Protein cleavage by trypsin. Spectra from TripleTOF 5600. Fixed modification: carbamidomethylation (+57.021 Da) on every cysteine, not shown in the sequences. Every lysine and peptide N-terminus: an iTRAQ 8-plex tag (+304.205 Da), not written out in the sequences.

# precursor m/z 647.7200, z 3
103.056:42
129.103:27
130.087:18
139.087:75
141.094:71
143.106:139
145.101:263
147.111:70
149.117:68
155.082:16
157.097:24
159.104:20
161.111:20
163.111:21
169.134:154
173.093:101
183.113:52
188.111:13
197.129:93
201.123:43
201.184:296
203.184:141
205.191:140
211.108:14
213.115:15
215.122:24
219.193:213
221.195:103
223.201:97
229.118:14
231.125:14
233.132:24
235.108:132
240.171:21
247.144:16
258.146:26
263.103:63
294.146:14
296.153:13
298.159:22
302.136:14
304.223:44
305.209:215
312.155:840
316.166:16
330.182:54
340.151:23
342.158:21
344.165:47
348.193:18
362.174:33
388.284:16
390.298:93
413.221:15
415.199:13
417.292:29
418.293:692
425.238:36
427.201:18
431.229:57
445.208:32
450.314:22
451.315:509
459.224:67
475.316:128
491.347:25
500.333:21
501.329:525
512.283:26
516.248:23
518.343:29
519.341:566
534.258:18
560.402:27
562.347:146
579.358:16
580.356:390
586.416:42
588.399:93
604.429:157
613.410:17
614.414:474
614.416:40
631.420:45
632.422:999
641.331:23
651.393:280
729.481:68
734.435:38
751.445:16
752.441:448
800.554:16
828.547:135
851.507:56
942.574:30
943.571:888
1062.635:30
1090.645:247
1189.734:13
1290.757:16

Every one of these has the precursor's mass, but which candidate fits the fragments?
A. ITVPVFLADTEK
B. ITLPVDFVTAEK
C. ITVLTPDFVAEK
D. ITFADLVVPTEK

The peptide is ITLPVDFVTAEK (B). Series b and y, matched ions: 4 for A, 13 for B, 6 for C and 4 for D.

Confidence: 0.99
Annotated peaks:
451.32: y1 +K
580.36: y2 +E
651.39: y3 +A
752.44: y4 +T
851.51: y5 +V
418.29: b1 +I
519.34: b2 +T
632.42: b3 +L
729.48: b4 +P
828.55: b5 +V
943.57: b6 +D
1090.65: b7 +F
1290.76: b9 +VT
562.35: y2-H2O
734.44: y4-H2O
501.33: b2-H2O
614.42: b3-H2O
390.30: a1
491.35: a2
604.43: a3
800.55: a5
155.08: internal-TA-H2O
169.13: internal-PV-CO
173.09: internal-TA
183.11: internal-VT-H2O
197.13: internal-PV
201.12: internal-VT
235.11: internal-DF-CO
247.14: internal-FV
263.10: internal-DF
312.16: internal-PVD
425.24: internal-LPVD
459.22: internal-PVDF
305.21: intact tag